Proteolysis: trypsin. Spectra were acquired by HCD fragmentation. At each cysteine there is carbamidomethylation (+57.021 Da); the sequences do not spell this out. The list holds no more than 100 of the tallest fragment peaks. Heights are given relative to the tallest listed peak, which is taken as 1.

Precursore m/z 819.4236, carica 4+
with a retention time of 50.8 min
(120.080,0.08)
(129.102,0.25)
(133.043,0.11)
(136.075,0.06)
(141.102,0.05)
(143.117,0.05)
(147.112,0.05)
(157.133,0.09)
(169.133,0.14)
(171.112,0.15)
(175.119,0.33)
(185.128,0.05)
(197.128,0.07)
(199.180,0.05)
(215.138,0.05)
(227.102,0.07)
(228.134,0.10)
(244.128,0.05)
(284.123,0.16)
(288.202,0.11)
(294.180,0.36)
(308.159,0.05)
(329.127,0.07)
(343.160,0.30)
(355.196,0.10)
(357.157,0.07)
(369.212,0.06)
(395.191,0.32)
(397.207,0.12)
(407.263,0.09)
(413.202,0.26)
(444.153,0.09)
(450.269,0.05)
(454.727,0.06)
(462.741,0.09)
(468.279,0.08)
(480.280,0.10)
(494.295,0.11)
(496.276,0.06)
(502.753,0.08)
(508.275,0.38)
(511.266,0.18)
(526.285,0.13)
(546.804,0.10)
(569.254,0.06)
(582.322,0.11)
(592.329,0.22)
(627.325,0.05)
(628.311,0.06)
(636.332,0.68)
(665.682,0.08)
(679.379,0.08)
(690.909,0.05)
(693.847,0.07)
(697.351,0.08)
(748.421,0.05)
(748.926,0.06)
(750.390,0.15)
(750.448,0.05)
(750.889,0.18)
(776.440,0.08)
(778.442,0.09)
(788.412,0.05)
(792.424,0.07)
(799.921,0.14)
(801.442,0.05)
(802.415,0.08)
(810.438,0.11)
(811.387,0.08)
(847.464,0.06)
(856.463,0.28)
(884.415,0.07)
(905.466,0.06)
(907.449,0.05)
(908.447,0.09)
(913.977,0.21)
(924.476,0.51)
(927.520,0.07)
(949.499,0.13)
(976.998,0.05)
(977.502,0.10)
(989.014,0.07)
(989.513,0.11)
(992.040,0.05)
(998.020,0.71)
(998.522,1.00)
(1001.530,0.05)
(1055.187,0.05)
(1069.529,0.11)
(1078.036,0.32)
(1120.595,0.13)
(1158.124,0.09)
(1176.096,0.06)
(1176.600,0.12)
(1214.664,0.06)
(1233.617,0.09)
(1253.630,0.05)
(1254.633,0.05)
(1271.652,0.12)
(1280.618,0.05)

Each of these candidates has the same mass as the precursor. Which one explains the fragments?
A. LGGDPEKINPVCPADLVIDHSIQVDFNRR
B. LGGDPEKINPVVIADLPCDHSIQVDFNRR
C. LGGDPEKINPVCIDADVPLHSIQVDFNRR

A. Matched b and y ions by option: 25 for A, 17 for B and 19 for C.

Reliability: 99%
Ions assigned: 175.119 [y1], 592.329 [y4], 1271.652 [y10], 636.332 [y10++], 693.847 [y11++], 750.390 [y12++], 799.921 [y13++], 856.463 [y14++], 913.977 [y15++], 949.499 [y16++], 998.020 [y17++], 665.682 [y17+++], 1078.036 [y18++], 1176.096 [y20++], 171.112 [b2], 228.134 [b3], 343.160 [b4], 569.254 [b6], 697.351 [b7], 810.438 [b8], 924.476 [b9], 462.741 [b9++], 511.266 [b10++], 1120.595 [b11], 1280.618 [b12], 788.412 [y6-H2O], 1254.633 [y10-NH3], 627.325 [y10-H2O++], 847.464 [y14-H2O++], 905.466 [y15-NH3++], 989.014 [y17-H2O++], 989.513 [y17-NH3++], 1069.529 [y18-NH3++], 792.424 [b8-H2O], 397.207 [b8-NH3++], 907.449 [b9-NH3], 502.753 [b10-NH3++], 143.117 [a2], 169.133 [internal-PV-CO], 197.128 [internal-PV], 227.102 [internal-PE], 284.123 [internal-PAD], 329.127 [internal-CPA], 355.196 [internal-PEK], 357.157 [internal-PVC], 444.153 [internal-CPAD], 468.279 [internal-PEKI], 496.276 [internal-PADLV], 582.322 [internal-PEKIN], 679.379 [internal-PEKINP], 120.080 [imm(F)], 133.043 [imm(C(cam))], 750.889 [y12++ M+1], 998.522 [y17++ M+1], 1176.600 [y20++ M+1]